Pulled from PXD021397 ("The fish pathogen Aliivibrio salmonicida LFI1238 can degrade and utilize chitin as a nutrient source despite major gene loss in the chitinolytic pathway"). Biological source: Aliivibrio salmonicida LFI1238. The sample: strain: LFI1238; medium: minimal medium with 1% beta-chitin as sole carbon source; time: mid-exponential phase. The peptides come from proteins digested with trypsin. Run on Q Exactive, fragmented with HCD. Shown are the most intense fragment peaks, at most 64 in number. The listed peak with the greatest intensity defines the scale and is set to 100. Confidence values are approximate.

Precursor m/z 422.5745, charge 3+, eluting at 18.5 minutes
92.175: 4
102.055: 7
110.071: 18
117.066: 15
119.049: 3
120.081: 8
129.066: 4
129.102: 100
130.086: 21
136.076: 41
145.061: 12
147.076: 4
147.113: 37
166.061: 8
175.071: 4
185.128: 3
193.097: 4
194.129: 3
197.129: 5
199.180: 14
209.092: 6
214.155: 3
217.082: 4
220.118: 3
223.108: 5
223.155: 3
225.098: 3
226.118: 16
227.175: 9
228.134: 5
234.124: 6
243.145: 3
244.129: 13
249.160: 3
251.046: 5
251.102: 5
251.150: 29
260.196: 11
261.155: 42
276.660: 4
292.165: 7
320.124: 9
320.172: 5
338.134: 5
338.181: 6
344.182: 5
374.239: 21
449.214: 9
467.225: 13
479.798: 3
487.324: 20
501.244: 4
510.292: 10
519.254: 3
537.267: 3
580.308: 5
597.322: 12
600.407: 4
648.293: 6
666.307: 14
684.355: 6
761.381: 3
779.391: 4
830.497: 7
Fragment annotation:
147.11	y1
261.16	y2
374.24	y3
487.32	y4
600.41	y5
830.50	y7
479.80	y8²⁺
145.06	b2
537.27	b5
666.31	b6
779.39	b7
129.10	y1-H2O
130.09	y1-NH3
243.15	y2-H2O
244.13	y2-NH3
519.25	b5-H2O
648.29	b6-H2O
761.38	b7-H2O
117.07	a2
344.18	int TEI
102.06	Imm-E
136.08	Imm-Y
Candidates, best first:
1. SGYKTEILINK (prob. 99%)
Chemical formula: C57H96N14O18 | Matched intensity: 57% | Protein match: Membrane protein (VSAL_I1251, B6EJY9) | Protein positions: 231-241 | Species: Aliivibrio salmonicida | Neutral mass: 1264.702 Da | Order taken from the database: S1-G2
Probably mixed in: LHSELSSSYLK, 3+, precursor 421.89. Ions: b2 251.15, y2 260.20, b3 338.18, b4 467.23, y4 510.29, b5 580.31, y5 597.32, y6 684.36